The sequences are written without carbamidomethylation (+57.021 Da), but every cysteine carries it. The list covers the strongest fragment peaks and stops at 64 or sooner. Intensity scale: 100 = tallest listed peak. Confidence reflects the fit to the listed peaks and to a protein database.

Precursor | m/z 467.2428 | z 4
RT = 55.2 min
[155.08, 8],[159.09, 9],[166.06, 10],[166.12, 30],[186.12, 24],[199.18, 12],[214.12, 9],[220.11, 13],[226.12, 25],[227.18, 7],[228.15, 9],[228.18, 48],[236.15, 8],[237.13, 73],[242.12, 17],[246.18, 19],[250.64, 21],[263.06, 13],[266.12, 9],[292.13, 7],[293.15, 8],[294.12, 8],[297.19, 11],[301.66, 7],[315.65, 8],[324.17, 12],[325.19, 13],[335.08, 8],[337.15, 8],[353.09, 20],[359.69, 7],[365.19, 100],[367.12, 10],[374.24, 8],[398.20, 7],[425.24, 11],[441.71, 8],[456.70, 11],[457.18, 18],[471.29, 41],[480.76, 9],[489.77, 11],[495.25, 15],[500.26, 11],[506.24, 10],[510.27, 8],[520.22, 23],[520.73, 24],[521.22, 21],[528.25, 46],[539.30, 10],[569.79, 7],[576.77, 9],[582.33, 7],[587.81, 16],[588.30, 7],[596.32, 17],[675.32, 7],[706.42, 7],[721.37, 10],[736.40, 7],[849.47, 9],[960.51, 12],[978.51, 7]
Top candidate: unknown

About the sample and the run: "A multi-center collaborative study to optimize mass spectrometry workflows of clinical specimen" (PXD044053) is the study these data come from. The sample under study is from Homo sapiens. Proteins were cut into peptides with trypsin. Fragmentation mode: HCD.